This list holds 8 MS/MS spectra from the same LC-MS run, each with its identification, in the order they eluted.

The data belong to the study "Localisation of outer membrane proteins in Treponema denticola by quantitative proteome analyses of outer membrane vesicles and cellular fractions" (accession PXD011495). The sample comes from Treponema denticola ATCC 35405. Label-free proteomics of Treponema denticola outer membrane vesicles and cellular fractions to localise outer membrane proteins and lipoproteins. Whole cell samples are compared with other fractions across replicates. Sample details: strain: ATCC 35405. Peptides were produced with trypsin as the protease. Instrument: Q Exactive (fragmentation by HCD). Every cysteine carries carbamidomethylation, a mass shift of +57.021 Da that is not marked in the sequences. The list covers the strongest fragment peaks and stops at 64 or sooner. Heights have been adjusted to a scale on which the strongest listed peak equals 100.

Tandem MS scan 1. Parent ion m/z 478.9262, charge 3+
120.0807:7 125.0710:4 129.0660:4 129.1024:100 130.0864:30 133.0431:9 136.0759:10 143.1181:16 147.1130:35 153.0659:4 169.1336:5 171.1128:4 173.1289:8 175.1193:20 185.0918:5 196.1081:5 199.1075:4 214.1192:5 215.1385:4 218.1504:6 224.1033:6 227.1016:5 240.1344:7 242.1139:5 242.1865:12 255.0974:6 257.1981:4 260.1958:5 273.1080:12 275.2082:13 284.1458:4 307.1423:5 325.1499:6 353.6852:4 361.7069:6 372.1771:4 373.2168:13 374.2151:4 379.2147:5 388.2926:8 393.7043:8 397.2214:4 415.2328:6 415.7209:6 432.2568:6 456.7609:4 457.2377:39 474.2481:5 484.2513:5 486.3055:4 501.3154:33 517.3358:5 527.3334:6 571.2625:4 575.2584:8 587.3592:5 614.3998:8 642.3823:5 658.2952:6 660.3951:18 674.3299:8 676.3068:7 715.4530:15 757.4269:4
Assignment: KQTGCTVE[Methyl]ELKK
Reliability: good
Alternative assignments: KQTGCTVEE[Methyl]LKK (speculative)
The peaks do not settle the modification site.
Mods: methylation on E8
Mass error: +1.4 ppm
Cleavages seen: 8 of 11
Protein's organism: Treponema denticola
Fragment matches for the first candidate: 147.1130 [y1]; 275.2082 [y2]; 388.2926 [y3]; 517.3358 [y4]; 660.3951 [y5]; 415.2328 [b4]; 575.2584 [b5]; 676.3068 [b6]; 129.1024 [y1-H2O]; 130.0864 [y1-NH3]; 257.1981 [y2-H2O]; 642.3823 [y5-H2O]; 240.1344 [b2-NH3]; 120.0807 [b2-H2O²⁺]; 397.2214 [b4-H2O]; 658.2952 [b6-H2O]; 372.1771 [internal VE[Methyl]E]; 133.0431 [immonium C(cam)]

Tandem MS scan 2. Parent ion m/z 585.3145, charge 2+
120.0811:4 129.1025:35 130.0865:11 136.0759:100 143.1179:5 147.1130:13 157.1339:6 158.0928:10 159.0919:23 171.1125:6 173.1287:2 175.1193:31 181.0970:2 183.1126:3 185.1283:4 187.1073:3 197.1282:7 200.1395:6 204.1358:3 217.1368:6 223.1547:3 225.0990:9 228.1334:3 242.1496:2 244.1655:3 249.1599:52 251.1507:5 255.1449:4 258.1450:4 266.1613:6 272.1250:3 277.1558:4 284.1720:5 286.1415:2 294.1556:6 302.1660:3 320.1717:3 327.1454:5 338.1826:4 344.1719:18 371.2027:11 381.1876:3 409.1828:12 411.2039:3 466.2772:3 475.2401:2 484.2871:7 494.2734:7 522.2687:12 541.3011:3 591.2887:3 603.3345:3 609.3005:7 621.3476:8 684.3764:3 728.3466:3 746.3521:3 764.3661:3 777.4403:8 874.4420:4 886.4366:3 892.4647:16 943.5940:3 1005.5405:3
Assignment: YIDGVHLSHK via the M+1 peak
Reliability: firm
Mods: none
Cleavages seen: 8 of 9
Protein's organism: Treponema denticola
Fragment matches: 147.1130 [y1]; 284.1720 [y2]; 371.2027 [y3]; 484.2871 [y4]; 621.3476 [y5]; 777.4403 [y7]; 892.4647 [y8]; 1005.5405 [y9]; 277.1558 [b2]; 129.1025 [y1-H2O]; 130.0865 [y1-NH3]; 266.1613 [y2-H2O]; 466.2772 [y4-H2O]; 603.3345 [y5-H2O]; 302.1660 [y5-H2O²⁺]; 874.4420 [y8-H2O]; 494.2734 [y9-H2O²⁺]; 249.1599 [a2]; 223.1547 [internal HL-CO]; 225.0990 [internal SH]; 251.1507 [internal HL]; 272.1250 [internal DGV]; 286.1415 [internal IDG]; 294.1556 [internal GVH]; 320.1717 [internal HLS-H2O]; 338.1826 [internal HLS]; 409.1828 [internal DGVH]; 475.2401 [internal HLSH]; 136.0759 [immonium Y]

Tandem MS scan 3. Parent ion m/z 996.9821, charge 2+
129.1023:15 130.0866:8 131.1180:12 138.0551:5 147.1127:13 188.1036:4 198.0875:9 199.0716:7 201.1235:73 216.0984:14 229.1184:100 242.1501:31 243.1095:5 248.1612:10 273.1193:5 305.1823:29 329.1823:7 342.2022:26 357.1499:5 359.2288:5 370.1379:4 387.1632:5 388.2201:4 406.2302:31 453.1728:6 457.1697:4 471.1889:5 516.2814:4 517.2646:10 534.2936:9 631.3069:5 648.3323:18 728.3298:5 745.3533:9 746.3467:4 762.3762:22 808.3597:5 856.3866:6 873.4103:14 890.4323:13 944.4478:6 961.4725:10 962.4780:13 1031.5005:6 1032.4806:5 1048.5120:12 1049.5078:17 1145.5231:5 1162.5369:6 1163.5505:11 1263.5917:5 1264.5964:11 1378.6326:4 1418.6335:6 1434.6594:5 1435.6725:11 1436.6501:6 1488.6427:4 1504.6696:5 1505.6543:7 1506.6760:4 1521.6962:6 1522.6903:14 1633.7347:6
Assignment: DLLQSGNTNSAQNNQTGTK via the M+2 peak
Reliability: firm
Mods: none
Cleavages seen: 16 of 18
Protein's organism: Treponema denticola
Fragment matches: 147.1127 [y1]; 248.1612 [y2]; 305.1823 [y3]; 406.2302 [y4]; 534.2936 [y5]; 648.3323 [y6]; 762.3762 [y7]; 890.4323 [y8]; 961.4725 [y9]; 1048.5120 [y10]; 1162.5369 [y11]; 1263.5917 [y12]; 1434.6594 [y14]; 1521.6962 [y15]; 229.1184 [b2]; 342.2022 [b3]; 129.1023 [y1-H2O]; 130.0866 [y1-NH3]; 388.2201 [y4-H2O]; 516.2814 [y5-H2O]; 517.2646 [y5-NH3]; 631.3069 [y6-NH3]; 745.3533 [y7-NH3]; 873.4103 [y8-NH3]; 944.4478 [y9-NH3]; 1145.5231 [y11-NH3]; 1504.6696 [y15-NH3]; 201.1235 [a2]; 188.1036 [internal QS-CO]; 198.0875 [internal QS-H2O]; 216.0984 [internal QS]; 242.1501 [internal LQ]; 243.1095 [internal QN]; 273.1193 [internal QSG]; 329.1823 [internal LQS]; 357.1499 [internal QNN]; 387.1632 [internal QSGN]; 962.4780 [y9 13C]; 1049.5078 [y10 13C]; 1264.5964 [y12 13C]; 1435.6725 [y14 13C]; 1522.6903 [y15 13C]

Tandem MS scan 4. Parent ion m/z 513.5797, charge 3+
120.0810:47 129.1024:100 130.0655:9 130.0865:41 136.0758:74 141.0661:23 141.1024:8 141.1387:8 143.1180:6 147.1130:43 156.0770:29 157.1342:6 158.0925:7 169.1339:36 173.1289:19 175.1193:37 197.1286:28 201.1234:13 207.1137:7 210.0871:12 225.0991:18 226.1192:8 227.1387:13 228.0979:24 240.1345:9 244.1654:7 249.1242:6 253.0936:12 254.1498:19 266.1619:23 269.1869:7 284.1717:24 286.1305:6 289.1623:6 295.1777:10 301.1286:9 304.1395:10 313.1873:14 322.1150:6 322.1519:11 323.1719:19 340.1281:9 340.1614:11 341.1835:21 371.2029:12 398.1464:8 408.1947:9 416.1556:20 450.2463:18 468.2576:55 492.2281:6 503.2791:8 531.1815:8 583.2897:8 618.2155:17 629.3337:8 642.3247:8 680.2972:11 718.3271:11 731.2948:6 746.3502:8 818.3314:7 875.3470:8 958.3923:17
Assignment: [Delta:H(2)C(2)]-IGGSLSDHYDPSHK
Reliability: good
Mods: an acetaldehyde adduct on the N-terminus
Mass error: +0.7 ppm
Cleavages seen: 9 of 13
Protein's organism: Treponema denticola
Fragment matches: 147.1130 [y1]; 284.1717 [y2]; 371.2029 [y3]; 468.2576 [y4]; 583.2897 [y5]; 746.3502 [y6]; 197.1286 [b2]; 254.1498 [b3]; 341.1835 [b4]; 129.1024 [y1-H2O]; 130.0865 [y1-NH3]; 266.1619 [y2-H2O]; 450.2463 [y4-H2O]; 226.1192 [y4-NH3²⁺]; 323.1719 [b4-H2O]; 169.1339 [a2]; 313.1873 [a4]; 304.1395 [internal PSH-H2O]; 322.1150 [internal SDH-H2O]; 322.1519 [internal PSH]; 340.1281 [internal SDH]; 416.1556 [internal DHY]; 531.1815 [internal DHYD]; 136.0758 [immonium Y]

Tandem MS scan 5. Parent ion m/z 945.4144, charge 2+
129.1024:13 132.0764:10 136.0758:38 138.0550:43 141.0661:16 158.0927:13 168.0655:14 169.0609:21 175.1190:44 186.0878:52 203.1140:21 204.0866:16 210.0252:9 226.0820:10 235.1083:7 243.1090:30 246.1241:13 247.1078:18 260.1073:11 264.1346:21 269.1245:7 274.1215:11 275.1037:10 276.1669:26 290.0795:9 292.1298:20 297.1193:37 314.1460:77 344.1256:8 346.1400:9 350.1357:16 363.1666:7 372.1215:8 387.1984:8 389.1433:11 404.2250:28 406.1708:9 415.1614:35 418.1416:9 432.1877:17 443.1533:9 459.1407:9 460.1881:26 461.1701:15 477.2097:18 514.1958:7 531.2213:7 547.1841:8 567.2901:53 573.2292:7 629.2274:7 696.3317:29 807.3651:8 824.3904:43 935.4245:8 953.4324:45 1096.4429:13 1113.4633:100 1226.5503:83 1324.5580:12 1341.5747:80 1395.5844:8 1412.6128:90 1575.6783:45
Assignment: ANQYADLCEQEYQTR via the M+1 peak
Reliability: firm
Mods: only the fixed ones
Cleavages seen: 13 of 14
Protein's organism: Treponema denticola
Fragment matches: 175.1190 [y1]; 276.1669 [y2]; 404.2250 [y3]; 567.2901 [y4]; 696.3317 [y5]; 824.3904 [y6]; 953.4324 [y7]; 1113.4633 [y8]; 1226.5503 [y9]; 1341.5747 [y10]; 1412.6128 [y11]; 1575.6783 [y12]; 186.0878 [b2]; 314.1460 [b3]; 477.2097 [b4]; 387.1984 [y3-NH3]; 807.3651 [y6-NH3]; 935.4245 [y7-H2O]; 1096.4429 [y8-NH3]; 1324.5580 [y10-NH3]; 1395.5844 [y11-NH3]; 169.0609 [b2-NH3]; 297.1193 [b3-NH3]; 460.1881 [b4-NH3]; 531.2213 [b5-NH3]; 158.0927 [a2]; 235.1083 [internal YA]; 243.1090 [internal NQ]; 264.1346 [internal QY-CO]; 274.1215 [internal LC]; 290.0795 [internal CE]; 292.1298 [internal QY]; 350.1357 [internal YAD]; 363.1666 [internal QYA]; 406.1708 [internal NQY]; 418.1416 [internal CEQ]; 547.1841 [internal CEQE]; 136.0758 [immonium Y]

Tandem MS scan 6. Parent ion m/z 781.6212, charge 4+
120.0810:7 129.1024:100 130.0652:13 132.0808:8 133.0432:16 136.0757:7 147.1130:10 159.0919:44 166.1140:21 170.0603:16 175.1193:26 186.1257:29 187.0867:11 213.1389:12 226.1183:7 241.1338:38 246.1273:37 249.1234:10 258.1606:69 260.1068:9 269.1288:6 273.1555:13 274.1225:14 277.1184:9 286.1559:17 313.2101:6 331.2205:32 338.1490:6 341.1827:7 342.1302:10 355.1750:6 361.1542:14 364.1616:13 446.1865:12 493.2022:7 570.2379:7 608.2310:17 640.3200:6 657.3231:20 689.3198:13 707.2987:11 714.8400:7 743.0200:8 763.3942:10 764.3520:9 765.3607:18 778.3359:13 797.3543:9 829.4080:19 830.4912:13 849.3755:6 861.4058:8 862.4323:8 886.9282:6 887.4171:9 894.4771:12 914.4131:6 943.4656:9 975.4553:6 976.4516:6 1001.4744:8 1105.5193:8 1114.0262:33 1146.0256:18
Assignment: WVCLSGKPEDLDKTDAAAM[Oxidation]SCINPDRR via the M+2 peak
Reliability: good
Mods: oxidation on M19
Cleavages seen: 9 of 26
Protein's organism: Treponema denticola
Fragment matches: 175.1193 [y1]; 331.2205 [y2]; 166.1140 [y2²⁺]; 689.3198 [y12²⁺]; 797.3543 [y14²⁺]; 861.4058 [y15²⁺]; 975.4553 [y17²⁺]; 1146.0256 [y20²⁺]; 764.3520 [y20³⁺]; 286.1559 [b2]; 446.1865 [b3]; 313.2101 [y2-H2O]; 640.3200 [y5-NH3]; 657.3231 [y12-CH4SO²⁺]; 765.3607 [y14-CH4SO²⁺]; 829.4080 [y15-CH4SO²⁺]; 943.4656 [y17-CH4SO²⁺]; 1114.0262 [y20-CH4SO²⁺]; 258.1606 [a2]; 273.1555 [internal SGK]; 342.1302 [internal PED]; 361.1542 [internal CLS]; 570.2379 [internal PEDLD]; 133.0432 [immonium C(cam)]; 159.0919 [immonium W]

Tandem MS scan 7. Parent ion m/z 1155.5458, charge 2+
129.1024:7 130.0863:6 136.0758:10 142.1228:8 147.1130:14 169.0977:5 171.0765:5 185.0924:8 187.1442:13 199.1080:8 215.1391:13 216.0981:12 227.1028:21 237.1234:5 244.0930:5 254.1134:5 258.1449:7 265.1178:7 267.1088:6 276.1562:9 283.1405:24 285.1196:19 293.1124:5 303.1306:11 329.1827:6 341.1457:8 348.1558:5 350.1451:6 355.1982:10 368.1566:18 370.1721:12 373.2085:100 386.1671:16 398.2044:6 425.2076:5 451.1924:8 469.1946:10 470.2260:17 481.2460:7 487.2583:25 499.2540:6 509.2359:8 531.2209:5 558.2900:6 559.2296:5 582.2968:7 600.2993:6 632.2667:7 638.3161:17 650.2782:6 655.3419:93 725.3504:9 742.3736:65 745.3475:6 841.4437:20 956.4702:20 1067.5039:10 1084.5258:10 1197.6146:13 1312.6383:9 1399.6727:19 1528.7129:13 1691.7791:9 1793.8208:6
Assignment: ITGGSTTYESDLQDVSPANPEK via the M+1 peak
Reliability: firm
Mods: none
Cleavages seen: 16 of 21
Protein's organism: Treponema denticola
Fragment matches: 147.1130 [y1]; 276.1562 [y2]; 373.2085 [y3]; 558.2900 [y5]; 655.3419 [y6]; 742.3736 [y7]; 841.4437 [y8]; 956.4702 [y9]; 1084.5258 [y10]; 1197.6146 [y11]; 1312.6383 [y12]; 1399.6727 [y13]; 1528.7129 [y14]; 1691.7791 [y15]; 215.1391 [b2]; 329.1827 [b4]; 129.1024 [y1-H2O]; 130.0863 [y1-NH3]; 258.1449 [y2-H2O]; 355.1982 [y3-H2O]; 470.2260 [y4-NH3]; 638.3161 [y6-NH3]; 725.3504 [y7-NH3]; 1067.5039 [y10-NH3]; 398.2044 [b5-H2O]; 499.2540 [b6-H2O]; 600.2993 [b7-H2O]; 187.1442 [a2]; 169.0977 [internal PA]; 185.0924 [internal SP]; 199.1080 [internal PE-CO]; 216.0981 [internal TGG]; 227.1028 [internal PE]; 237.1234 [internal TY-CO]; 244.0930 [internal QD]; 265.1178 [internal TY]; 283.1405 [internal PAN]; 293.1124 [internal YE]; 303.1306 [internal TGGS]; 341.1457 [internal NPE]; 370.1721 [internal SPAN]; 509.2359 [internal PANPE]; 136.0758 [immonium Y]

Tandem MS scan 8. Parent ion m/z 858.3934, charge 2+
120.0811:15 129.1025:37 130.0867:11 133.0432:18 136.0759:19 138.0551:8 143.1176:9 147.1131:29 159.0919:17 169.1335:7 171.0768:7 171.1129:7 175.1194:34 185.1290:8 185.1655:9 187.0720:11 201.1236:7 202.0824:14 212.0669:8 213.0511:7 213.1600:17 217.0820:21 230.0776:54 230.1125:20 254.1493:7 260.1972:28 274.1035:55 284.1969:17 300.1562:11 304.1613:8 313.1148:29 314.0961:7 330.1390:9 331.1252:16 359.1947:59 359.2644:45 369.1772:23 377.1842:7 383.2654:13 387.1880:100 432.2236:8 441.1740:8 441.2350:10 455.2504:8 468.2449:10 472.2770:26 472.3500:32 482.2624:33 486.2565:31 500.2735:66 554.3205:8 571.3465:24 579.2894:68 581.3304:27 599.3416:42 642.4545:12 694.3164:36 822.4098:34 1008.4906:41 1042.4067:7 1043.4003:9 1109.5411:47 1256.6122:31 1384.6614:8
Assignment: NDTQFTWKDFQER via the M+1 peak
Reliability: firm
Mods: none
Cleavages seen: 11 of 12
Protein's organism: Treponema denticola
Fragment matches: 175.1194 [y1]; 304.1613 [y2]; 432.2236 [y3]; 579.2894 [y4]; 694.3164 [y5]; 822.4098 [y6]; 1008.4906 [y7]; 1109.5411 [y8]; 1256.6122 [y9]; 1384.6614 [y10]; 230.0776 [b2]; 331.1252 [b3]; 212.0669 [b2-H2O]; 213.0511 [b2-NH3]; 313.1148 [b3-H2O]; 314.0961 [b3-NH3]; 441.1740 [b4-H2O]; 202.0824 [a2]; 377.1842 [internal TQF]; 120.0811 [immonium F]; 159.0919 [immonium W]